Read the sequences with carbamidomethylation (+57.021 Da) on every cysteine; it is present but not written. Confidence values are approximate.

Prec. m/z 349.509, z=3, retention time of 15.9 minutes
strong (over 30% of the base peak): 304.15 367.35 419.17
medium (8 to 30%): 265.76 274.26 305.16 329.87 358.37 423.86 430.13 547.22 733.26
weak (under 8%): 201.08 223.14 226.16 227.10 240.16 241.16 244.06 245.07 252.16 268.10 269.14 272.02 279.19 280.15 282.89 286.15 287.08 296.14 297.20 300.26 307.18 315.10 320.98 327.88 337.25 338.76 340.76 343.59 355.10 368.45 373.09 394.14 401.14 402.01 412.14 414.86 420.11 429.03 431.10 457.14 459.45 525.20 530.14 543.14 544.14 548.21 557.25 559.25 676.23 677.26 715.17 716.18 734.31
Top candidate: EALGEKDER, 99%
Modifications: none | Molecular formula: C42H71N13O18 | Calculated mass: 1045.5040 Da | Bonds covered: 6 of 8 | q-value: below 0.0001 | Protein: Zinc chaperone YciC (yciC, P94400) | Protein's organism: Bacillus subtilis | Precursor neutral mass: 1045.505 Da | Stretches of unproven order: E1-A2, E8-R9
Interpreted peaks:
* 367.35 = y6^2
* 304.15 = y2
* 419.17 = y3
* 547.22 = y4
* 423.86 = y7^2
* 274.26 = y4^2
* 733.26 = y6
* 548.21 = y4 M+1
* 420.11 = y3 M+1
* 338.76 = y5^2
* 734.31 = y6 M+1
* 676.23 = y5
* 296.14 = b3-H2O
* 677.26 = y5 M+1

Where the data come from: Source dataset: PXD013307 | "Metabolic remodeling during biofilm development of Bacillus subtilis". The specimen is from Bacillus subtilis subsp. subtilis NCIB 3610 = ATCC 6051 = DSM 10. Recorded for this sample: strain: NCIB 3610; material: pellicle biofilm cells; time: 28 h. The proteins were cleaved with trypsin. Fragment ions were generated by HCD. The fragment scans are low resolution (about ±0.5 m/z).